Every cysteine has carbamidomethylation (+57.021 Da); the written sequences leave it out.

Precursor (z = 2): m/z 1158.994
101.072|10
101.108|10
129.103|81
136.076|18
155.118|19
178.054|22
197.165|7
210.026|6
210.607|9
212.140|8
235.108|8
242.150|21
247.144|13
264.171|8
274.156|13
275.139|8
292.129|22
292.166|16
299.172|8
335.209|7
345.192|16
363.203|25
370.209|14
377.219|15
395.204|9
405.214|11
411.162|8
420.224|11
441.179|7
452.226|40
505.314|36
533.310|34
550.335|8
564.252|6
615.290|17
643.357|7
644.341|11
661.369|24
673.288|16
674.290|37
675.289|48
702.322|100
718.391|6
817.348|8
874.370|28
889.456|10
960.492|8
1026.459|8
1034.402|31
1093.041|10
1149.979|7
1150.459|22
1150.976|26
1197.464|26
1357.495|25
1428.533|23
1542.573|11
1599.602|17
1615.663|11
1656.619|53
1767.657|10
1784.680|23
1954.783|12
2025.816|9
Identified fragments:
| m/z | ion |
|---|---|
| 395.204 | y3 +RYG |
| 452.226 | y4 +G |
| 615.290 | y5 +Y |
| 702.322 | y6 +S |
| 817.348 | y7 +D |
| 874.370 | y8 +G |
| 1034.402 | y9 +C |
| 1197.464 | y10 +Y |
| 1357.495 | y11 +C |
| 1428.533 | y12 +A |
| 1542.573 | y13 +N |
| 1599.602 | y14 +G |
| 1656.619 | y15 +G |
| 1784.680 | y16 +Q |
| 1954.783 | y18 +GL |
| 2025.816 | y19 +A |
| 292.166 | b2 +KY |
| 363.203 | b3 +A |
| 420.224 | b4 +G |
| 533.310 | b5 +L |
| 661.369 | b6 +Q |
| 718.391 | b7 +G |
| 889.456 | b9 +GN |
| 960.492 | b10 +A |
| 1615.663 | b15 |
| 1767.657 | y16-NH3 |
| 274.156 | b2-H2O |
| 275.139 | b2-NH3 |
| 345.192 | b3-H2O |
| 643.357 | b6-H2O |
| 644.341 | b6-NH3 |
| 101.108 | a1 |
| 264.171 | a2 |
| 335.209 | a3 |
| 505.314 | a5 |
| 1149.979 | parent-H2O(2+) |
| 235.108 | YA internal |
| 242.150 | LQ internal |
| 292.129 | YAG internal |
| 299.172 | GLQ internal |
| 370.209 | AGLQ internal |
| 405.214 | YAGL internal |
| 101.072 | Imm-Q |
| 136.076 | Imm-Y |
Match: KYAGLQGGNACYCGDSYGRYG
Confidence in the match: 99%
Alternatives: none
Modified residues: only the fixed ones; Formula: C98H141N29O33S2; Share of listed intensity explained: 68%; Neutral mass: 2315.973 Da; Order not fixed by the main ion series: K1-Y2, R19-G21

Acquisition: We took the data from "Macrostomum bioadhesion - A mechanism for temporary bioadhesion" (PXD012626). Source organism: Macrostomum lignano. Recorded for this sample: strain: DV1; material: tail tissue; extract: deglycosylated. Proteolysis: Lys-N. Run on Q Exactive, fragmented with HCD.